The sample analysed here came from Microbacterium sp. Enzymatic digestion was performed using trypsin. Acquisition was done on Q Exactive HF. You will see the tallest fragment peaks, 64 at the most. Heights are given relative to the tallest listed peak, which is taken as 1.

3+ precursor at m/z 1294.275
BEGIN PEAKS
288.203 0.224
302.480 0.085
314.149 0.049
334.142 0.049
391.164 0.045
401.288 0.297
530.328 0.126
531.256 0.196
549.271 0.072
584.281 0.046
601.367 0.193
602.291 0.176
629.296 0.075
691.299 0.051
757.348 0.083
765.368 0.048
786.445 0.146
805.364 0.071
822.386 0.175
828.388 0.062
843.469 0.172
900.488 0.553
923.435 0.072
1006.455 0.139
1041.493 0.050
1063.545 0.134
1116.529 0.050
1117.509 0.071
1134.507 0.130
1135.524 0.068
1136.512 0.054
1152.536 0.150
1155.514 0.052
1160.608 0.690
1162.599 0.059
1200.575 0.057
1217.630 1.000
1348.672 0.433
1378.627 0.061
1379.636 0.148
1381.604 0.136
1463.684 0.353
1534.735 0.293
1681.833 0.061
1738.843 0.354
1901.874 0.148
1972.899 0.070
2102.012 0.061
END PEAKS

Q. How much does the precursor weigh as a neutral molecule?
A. The value is 3879.803 Da, the product of (m/z − 1.00728) and 3.

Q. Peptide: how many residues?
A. 37 residues.

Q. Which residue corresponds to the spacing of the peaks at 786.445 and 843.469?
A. Here the gap is 57.024, a match for glycine (G) with its residue mass of 57.021.

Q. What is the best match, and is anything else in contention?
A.
1. GLTNYC(+57.02)LTTQPEPSFAGAAYGFADMGPYGGGQAELLR (99%)

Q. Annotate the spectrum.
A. 288.203 y2 | 314.149 internal GGQA | 334.142 internal FAD | 391.164 internal GFAD | 401.288 y3 | 530.328 y4 | 531.256 b5-H2O | 549.271 b5 | 601.367 y5 | 629.296 internal PEPSFA | 691.299 b6-H2O | 786.445 y7 | 805.364 b7-NH3 | 822.386 b7 | 843.469 y8 | 900.488 y9 | 923.435 b8 | 1006.455 b9-H2O | 1063.545 y10 | 1134.507 b10-H2O | 1135.524 b10-NH3 | 1152.536 b10 | 1160.608 y11 | 1217.630 y12 | 1348.672 y13 | 1378.627 b12 | 1463.684 y14 | 1534.735 y15 | 1681.833 y16 | 1738.843 y17 | 1901.874 y18 | 1972.899 y19

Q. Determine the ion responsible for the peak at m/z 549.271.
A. Ion b5 is the peak at m/z 549.271: the first 5 residues (GLTNY), charge 1+.